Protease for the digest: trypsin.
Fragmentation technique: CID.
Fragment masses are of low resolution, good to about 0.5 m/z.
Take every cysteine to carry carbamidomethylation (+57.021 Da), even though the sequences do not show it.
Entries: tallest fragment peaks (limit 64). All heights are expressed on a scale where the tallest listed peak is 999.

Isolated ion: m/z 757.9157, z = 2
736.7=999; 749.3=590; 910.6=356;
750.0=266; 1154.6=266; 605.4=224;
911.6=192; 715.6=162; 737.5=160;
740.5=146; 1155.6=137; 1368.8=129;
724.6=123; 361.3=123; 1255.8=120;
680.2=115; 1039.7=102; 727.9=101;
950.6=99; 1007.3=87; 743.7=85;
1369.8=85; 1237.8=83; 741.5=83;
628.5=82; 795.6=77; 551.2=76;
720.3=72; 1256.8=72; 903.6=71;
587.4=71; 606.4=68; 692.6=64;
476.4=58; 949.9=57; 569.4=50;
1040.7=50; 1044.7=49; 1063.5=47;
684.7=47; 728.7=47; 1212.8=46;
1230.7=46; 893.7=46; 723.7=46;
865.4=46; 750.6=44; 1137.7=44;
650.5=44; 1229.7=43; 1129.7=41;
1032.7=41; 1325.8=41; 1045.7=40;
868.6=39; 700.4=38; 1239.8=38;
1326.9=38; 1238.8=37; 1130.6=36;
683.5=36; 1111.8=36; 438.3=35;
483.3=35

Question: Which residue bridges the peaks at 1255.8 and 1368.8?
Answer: Gap of 113.0 observed, consistent with residue mass 113.1 for leucine or isoleucine (L/I).

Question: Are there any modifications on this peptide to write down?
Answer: Yes. Present: carbamylation on the N-terminus.

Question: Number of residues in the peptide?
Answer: It has 13 residues.

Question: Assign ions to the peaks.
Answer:
| m/z | ion |
|---|---|
| 361.3 | y3 |
| 476.4 | y4 |
| 605.4 | y5 |
| 720.3 | y6 |
| 1032.7 | y9 |
| 680.2 | y12²⁺ |
| 483.3 | b4 |
| 724.6 | b6 |
| 795.6 | b7 |
| 910.6 | b8 |
| 1039.7 | b9 |
| 1154.6 | b10 |
| 1255.8 | b11 |
| 628.5 | b11²⁺ |
| 1368.8 | b12 |
| 587.4 | y5-H2O |
| 893.7 | b8-NH3 |
| 1137.7 | b10-NH3 |
| 749.3 | precursor-H2O²⁺ |
| 606.4 | y5 13C |
| 911.6 | b8 13C |
| 1040.7 | b9 13C |
| 1155.6 | b10 13C |
| 1256.8 | b11 13C |
| 1369.8 | b12 13C |

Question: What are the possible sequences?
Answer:
- [Carbamyl]-LAVRLQADEDTLK	very likely, 85%

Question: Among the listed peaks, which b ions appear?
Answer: b4, b6, b7, b8, b9, b10, b11 and b12.

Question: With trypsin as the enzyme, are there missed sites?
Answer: After R4; 1 in total.

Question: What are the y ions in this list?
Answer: y3, y4, y5, y6, y9 and y12.